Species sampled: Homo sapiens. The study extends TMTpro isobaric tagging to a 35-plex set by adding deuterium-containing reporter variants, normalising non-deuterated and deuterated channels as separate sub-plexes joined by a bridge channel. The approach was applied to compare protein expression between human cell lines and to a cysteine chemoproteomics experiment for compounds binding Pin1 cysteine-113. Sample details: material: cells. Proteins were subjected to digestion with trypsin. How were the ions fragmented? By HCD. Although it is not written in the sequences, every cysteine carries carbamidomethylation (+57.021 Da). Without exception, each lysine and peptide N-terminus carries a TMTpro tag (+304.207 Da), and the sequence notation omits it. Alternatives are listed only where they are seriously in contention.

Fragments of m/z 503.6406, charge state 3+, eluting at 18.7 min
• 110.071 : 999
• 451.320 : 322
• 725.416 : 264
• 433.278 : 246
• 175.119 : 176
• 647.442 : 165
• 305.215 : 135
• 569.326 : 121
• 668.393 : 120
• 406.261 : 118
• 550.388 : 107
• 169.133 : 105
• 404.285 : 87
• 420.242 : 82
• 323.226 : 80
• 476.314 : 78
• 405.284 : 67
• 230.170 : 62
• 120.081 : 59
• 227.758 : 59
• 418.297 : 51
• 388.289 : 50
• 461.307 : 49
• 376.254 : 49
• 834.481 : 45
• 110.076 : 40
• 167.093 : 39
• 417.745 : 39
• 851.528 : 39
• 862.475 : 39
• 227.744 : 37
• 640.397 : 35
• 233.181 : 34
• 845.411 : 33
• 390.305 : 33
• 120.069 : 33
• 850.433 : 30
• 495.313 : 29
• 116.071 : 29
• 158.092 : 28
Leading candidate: TYVGHPVK - 0.99
PTMs: only the fixed ones; Calculated mass: 1507.9008 Da; Precursor error: -0.5 ppm; Backbone bonds with an ion: 7 of 7; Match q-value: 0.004; Protein: Protocadherin Fat 1 (FAT1, Q14517); Residues: 51-58; Taxon: Homo sapiens; Measured neutral mass: 1507.900 Da
Ion assignments:
110.071  imm(H)
305.215  whole tag
406.261  b1
451.320  y1
550.388  y2
569.326  b2
640.397  a3
647.442  y3
668.393  b3
725.416  b4
834.481  a5
862.475  b5